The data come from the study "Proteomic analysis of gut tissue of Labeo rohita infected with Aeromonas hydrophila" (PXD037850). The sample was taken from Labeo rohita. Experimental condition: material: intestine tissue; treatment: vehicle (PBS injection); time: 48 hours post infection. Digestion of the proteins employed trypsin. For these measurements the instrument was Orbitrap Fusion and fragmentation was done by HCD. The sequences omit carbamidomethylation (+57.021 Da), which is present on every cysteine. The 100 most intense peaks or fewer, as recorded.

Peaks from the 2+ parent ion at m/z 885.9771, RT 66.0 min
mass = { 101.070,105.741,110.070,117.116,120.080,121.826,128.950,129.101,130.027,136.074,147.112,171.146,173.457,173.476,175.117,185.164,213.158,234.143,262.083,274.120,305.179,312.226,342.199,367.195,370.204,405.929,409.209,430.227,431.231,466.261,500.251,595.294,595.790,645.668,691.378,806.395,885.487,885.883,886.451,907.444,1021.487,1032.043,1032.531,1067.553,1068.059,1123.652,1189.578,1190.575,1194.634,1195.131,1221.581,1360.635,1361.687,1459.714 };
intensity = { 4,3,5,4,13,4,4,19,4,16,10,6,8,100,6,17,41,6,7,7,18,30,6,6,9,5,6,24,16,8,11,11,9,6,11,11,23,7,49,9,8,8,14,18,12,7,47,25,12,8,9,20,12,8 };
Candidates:
#1 VLVVGNPANTN(deam)CLIASK, 0.98
Chemical formula: C76H131N21O25S | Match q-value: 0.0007 | Protein match: Malate dehydrogenase (ROHU_011259, A0A498LUN9) | Protein positions: 126-142 | Species: Labeo rohita | Stretches of unproven order: V1-L2, G5-N6, P7-A8, C12-I14
Interpreted peaks:
129.101  y_1-H2O
147.112  y_1
185.164  a_2
213.158  b_2
234.143  y_2
305.179  y_3
312.226  b_3
370.204  int(VVGN)
595.294  y_11 2+
595.790  y_11 2+ isotope
691.378  y_6
806.395  y_7
907.444  y_8
1021.487  y_9
1189.578  y_11
1190.575  y_11 isotope
1360.635  y_13
1459.714  y_14